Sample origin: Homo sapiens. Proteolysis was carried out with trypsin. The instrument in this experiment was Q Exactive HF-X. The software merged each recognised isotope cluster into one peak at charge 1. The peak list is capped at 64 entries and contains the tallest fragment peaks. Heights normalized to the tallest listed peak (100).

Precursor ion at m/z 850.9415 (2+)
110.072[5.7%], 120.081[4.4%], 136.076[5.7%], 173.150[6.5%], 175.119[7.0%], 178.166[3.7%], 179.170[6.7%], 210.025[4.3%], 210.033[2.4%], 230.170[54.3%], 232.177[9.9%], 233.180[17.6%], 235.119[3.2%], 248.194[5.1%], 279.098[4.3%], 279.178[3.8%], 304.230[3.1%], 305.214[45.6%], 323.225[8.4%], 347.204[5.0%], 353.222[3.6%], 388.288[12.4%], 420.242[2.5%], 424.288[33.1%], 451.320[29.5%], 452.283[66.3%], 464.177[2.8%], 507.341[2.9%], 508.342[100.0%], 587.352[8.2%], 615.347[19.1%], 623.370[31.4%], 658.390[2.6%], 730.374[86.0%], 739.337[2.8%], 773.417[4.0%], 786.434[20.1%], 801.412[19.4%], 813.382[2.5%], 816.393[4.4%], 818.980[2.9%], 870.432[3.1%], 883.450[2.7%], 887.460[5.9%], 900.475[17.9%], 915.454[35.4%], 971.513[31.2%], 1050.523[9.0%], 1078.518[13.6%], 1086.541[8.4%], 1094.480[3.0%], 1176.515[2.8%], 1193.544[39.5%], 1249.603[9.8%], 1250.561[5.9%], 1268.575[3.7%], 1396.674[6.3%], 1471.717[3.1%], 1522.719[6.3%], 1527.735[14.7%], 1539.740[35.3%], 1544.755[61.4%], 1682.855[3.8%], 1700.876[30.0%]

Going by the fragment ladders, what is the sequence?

The precursor at m/z 850.9415 with charge 2+ has a neutral mass of 1699.868 Da.

From the C-terminus, the y series, with water plus one proton (19.018) as its origin:
y1 451.320: +432.302 = K(+304.21)
y2 508.342: +57.022 = G
y3 623.370: +115.028 = D
y4 786.434: +163.064 = Y
y5 900.475: +114.041 = N
y6 971.513: +71.038 = A
y7 1086.541: +115.028 = D
y8 1249.603: +163.062 = Y
Subtracting the last y ion from MH+: 451.27 = F with the terminal +304.21

b series, N-terminal residue first, counted from a proton (1.007):
b1 452.283: +451.276 = F with the terminal +304.21
b2 615.347: +163.064 = Y
b3 730.374: +115.027 = D
b4 801.412: +71.038 = A
b5 915.454: +114.042 = N
b6 1078.518: +163.064 = Y
b7 1193.544: +115.026 = D
b8 1250.561: +57.017 = G
Step from the last b ion to MH+ less water: 432.30 = K(+304.21)

The peptide [TMTpro]-FYDANYDGK[TMTpro] is the match, with a theoretical mass of 1699.870 Da.

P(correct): 99%
Fragment matches:
- y2, 508.342
- b3, 730.374
- b1, 452.283
- cleaved tag, 305.214
- b7, 1193.544
- b5, 915.454
- a1, 424.288
- y3, 623.370
- y6, 971.513
- precursor, 1700.876
- y1, 451.320
- y4, 786.434
- b4, 801.412
- b2, 615.347
- y5, 900.475
- b6, 1078.518
- y8, 1249.603
- a6, 1050.523
- y7, 1086.541
- a2, 587.352
- b8, 1250.561
- a5, 887.460
- immonium Y, 136.076
- immonium F, 120.081
- YD internal, 279.098
- a4, 773.417
- b7-NH3, 1176.515
- YDAN internal, 464.177
- y5-NH3, 883.450